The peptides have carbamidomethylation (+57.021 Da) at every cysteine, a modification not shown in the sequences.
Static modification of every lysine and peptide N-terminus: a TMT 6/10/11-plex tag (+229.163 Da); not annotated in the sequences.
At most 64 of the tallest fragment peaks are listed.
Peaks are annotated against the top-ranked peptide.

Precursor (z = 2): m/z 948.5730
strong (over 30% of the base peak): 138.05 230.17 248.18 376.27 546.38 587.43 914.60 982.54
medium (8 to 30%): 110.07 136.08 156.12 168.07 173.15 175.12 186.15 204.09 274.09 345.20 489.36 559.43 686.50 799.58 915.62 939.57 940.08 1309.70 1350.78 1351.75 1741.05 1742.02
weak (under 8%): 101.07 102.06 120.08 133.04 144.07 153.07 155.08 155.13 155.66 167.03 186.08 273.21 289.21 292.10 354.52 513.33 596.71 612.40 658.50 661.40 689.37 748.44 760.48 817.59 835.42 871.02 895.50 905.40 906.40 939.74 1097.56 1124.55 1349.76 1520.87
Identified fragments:
y1 +K: 376.27
y2 +L: 489.36
y3 +G: 546.38
y4 +D: 661.40
y5 +S: 748.44
y6 +F: 895.50
y7 +S: 982.54
y8 +N[Deamidated]: 1097.56
y10 +VL: 1309.70
b1 +K: 587.43
b2 +V: 686.50
b3 +L: 799.58
b4 +N[Deamidated]: 914.60
b8: 1350.78
b10 +GL: 1520.87
a1: 559.43
a2: 658.50
p-H2O^2: 939.57
immonium F: 120.08
whole tag: 230.17
Peptide: KVLN[Deamidated]SFSDGLK (99%)
Modified residues: deamidation on N4 | Chemical formula: C78[13C]12H149N16[15N]3O24 | Calculated monoisotopic mass: 1895.1336 Da | Precursor error: -1.2 ppm | Bonds covered: 10 of 10 | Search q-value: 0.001 | Neutral mass: 1895.131 Da | Order not fixed by the main ion series: none

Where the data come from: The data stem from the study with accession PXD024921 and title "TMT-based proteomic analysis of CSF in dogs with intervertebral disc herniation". The sample under study is from Canis lupus familiaris. Experimental condition: material: cerebrospinal fluid; multiplexed groups: intervertebral disc herniation and healthy control, with pooled internal standard. The digestion used trypsin. Measurements were performed with Q Exactive Plus as the instrument.